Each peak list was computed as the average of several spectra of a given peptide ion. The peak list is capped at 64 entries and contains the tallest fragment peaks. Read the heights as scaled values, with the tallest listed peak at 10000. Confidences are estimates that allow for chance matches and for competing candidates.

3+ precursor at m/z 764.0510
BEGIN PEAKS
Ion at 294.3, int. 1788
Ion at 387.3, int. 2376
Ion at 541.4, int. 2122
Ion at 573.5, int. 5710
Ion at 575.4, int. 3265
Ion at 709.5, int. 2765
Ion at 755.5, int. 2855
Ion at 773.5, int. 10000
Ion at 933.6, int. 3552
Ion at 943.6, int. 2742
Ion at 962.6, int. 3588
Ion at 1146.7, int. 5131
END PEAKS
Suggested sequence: RPFSSPTTSPSPTSSPATPLM[+15.9949]K
Probability: 60%
What each peak is: y2 at 294.3 | b7²⁺ or y7²⁺ at 387.3 | y11²⁺ or b11²⁺ at 573.5 | b5 at 575.4 | y7-H2O or b7-H2O at 755.5 | y7 or b7 at 773.5 | b19-H2O²⁺ or a9 at 933.6 | b9-H2O at 943.6

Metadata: This sample is of Zea mays origin. The experiment used HCD for fragmentation. The fragment scans are low resolution (about ±0.5 m/z).